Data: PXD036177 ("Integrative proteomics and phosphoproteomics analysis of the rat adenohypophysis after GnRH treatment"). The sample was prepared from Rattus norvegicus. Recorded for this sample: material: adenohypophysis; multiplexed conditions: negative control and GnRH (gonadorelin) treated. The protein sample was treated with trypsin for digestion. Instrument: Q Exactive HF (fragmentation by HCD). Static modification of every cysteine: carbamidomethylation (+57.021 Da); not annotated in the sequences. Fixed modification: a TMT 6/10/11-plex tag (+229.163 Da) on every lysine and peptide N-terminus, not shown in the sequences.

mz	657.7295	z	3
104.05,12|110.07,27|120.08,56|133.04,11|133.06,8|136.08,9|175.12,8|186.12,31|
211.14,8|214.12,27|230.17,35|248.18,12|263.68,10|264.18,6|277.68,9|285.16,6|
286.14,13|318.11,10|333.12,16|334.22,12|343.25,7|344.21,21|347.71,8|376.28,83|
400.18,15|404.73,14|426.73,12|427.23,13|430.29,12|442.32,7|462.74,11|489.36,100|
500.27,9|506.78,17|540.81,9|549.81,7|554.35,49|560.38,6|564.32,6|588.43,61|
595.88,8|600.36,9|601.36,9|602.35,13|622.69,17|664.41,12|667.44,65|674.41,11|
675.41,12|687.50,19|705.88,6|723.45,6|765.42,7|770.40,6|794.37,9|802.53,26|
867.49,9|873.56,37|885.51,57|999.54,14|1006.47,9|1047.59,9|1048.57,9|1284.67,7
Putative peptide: NPILW(diox)NVADVVIK - fairly confident, 90%
Molecular formula: C86[13C]8H153N19[15N]2O24
Theoretical neutral mass: 1970.1606 Da
Precursor error: +3.1 ppm
Source protein: Dolichyl-diphosphooligosaccharide--protein glycosyltransferase subunit 2 (Rpn2, P25235)
Position in protein: 492-504
Taxon: Rattus norvegicus
Precursor neutral mass: 1970.167 Da
Order taken from the database: P2-I3
Assignments: internal NV-CO 186.12; internal PI 211.14; internal NV 214.12; whole tag 230.17; internal NVA 285.16; internal VAD 286.14; internal W(diox)N 333.12; b1 344.21; y1 376.28; internal NVAD 400.18; y2 489.36; b3 554.35; y3 588.43; b4 667.44; y4 687.50; y5 802.53; b5-H2O 867.49; y6 873.56; b5 885.51; b6 999.54